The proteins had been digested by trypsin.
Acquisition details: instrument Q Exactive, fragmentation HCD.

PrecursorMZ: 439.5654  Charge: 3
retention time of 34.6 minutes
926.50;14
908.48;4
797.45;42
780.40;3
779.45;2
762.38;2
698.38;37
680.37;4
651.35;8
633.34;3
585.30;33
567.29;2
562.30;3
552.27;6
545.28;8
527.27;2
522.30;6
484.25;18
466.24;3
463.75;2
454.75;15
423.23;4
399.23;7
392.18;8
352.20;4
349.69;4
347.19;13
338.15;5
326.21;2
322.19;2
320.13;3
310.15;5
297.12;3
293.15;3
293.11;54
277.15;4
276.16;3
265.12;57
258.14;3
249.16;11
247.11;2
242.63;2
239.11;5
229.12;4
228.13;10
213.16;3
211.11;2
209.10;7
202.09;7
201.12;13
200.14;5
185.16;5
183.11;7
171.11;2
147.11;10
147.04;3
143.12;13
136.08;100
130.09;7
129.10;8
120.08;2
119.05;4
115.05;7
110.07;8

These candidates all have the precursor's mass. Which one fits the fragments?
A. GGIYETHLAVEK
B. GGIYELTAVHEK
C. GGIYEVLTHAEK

It's C: GGIYEVLTHAEK.

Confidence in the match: confident
Fragment annotation: 147.11: y1 +K | 276.16: y2 +E | 347.19: y3 +A | 484.25: y4 +H | 242.63: y4++ | 585.30: y5 +T | 293.15: y5++ | 698.38: y6 +L | 349.69: y6++ | 797.45: y7 +V | 399.23: y7++ | 926.50: y8 +E | 463.75: y8++ | 545.28: y9++ +Y | 115.05: b2 +GG | 228.13: b3 +I | 129.10: y1-H2O | 130.09: y1-NH3 | 258.14: y2-H2O | 466.24: y4-H2O | 567.29: y5-H2O | 680.37: y6-H2O | 779.45: y7-H2O | 908.48: y8-H2O | 454.75: y8-H2O++ | 200.14: a3 | 143.12: GI-CO internal | 171.11: GI internal | 185.16: VL-CO internal | 201.12: EV-CO internal | 209.10: HA internal | 211.11: EV-H2O internal | 213.16: VL internal | 229.12: EV internal | 239.11: TH internal | 249.16: IY-CO internal | 265.12: YE-CO internal | 277.15: IY internal | 293.11: YE internal | 310.15: THA internal | 320.13: HAE-H2O internal | 338.15: HAE internal | 352.20: LTH internal | 392.18: YEV internal | 110.07: H immonium | 136.08: Y immonium